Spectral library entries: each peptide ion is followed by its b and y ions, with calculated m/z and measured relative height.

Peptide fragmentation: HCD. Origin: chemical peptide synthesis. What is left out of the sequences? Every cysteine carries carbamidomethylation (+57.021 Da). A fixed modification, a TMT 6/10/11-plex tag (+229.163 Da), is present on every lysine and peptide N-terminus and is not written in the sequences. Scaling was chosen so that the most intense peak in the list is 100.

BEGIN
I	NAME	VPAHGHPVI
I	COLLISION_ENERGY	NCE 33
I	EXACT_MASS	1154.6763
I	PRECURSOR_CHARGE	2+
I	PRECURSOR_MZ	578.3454
828.468|73 b6
827.452|16 y8
691.409|47 b5
659.362|2 y6
634.387|23 b4
522.303|13 y5
512.798|48 b8²⁺
497.328|11 b3
465.282|5 y4
463.264|25 b7²⁺
414.738|100 b6²⁺
414.230|2 y8²⁺
346.208|11 b5²⁺
329.239|47 b1
328.223|70 y3
317.697|4 b4²⁺
231.170|9 y2
END

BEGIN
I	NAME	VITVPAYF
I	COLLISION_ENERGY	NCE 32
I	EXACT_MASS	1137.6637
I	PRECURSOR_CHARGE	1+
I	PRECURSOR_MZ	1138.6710
973.592|3 b7
810.529|7 b6
739.492|2 b5
642.439|65 b4
596.308|1 y5
543.370|100 b3
497.239|8 y4
442.323|28 b2
329.239|24 b1
329.150|5 y2
END

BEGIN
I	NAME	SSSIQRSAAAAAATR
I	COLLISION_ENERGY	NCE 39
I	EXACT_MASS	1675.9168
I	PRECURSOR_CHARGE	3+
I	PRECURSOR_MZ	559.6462
789.421|9 y9
751.910|6 b14²⁺
732.409|3 b5
702.389|7 y8
701.386|12 b13²⁺
680.868|3 y14²⁺
665.867|18 b12²⁺
637.352|2 y13²⁺
631.352|9 y7
630.349|16 b11²⁺
604.350|10 b4
594.830|6 b10²⁺
560.315|100 y6
559.312|38 b9²⁺
537.294|2 y11²⁺
523.793|1 b8²⁺
491.266|9 b3
489.278|5 y5
488.275|2 b7²⁺
473.265|2 y10²⁺
444.759|6 b6²⁺
418.241|3 y4
404.234|1 b2
347.204|1 y3
317.202|2 b1
276.167|1 y2
175.119|16 y1
END

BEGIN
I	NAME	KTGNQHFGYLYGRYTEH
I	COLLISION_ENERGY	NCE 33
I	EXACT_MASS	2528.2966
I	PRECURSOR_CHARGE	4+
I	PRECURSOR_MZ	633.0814
1405.654|5 y11
1258.585|15 y10
1201.564|5 y9
1038.500|10 y8
987.599|4 b5
925.416|23 y7
884.483|2 b11²⁺
859.540|2 b4
802.951|5 b10²⁺
792.083|42 b16³⁺
762.353|14 y6
749.069|6 b15³⁺
746.409|14 b9²⁺
715.386|2 b14³⁺
705.331|2 y5
703.330|5 y11²⁺
664.877|13 b8²⁺
661.032|5 b13³⁺
636.367|8 b7²⁺
629.796|1 y10²⁺
587.428|2 b1
562.832|55 b6²⁺
549.230|3 y4
535.636|7 b10³⁺
519.754|2 y8²⁺
497.942|20 b9³⁺
494.303|95 b5²⁺
463.212|4 y7²⁺
443.587|52 b8³⁺
430.274|12 b4²⁺
424.580|13 b7³⁺
386.167|2 y3
375.557|25 b6³⁺
373.252|2 b3²⁺
344.742|2 b2²⁺
294.218|3 b1²⁺
285.119|3 y2
156.077|100 y1
END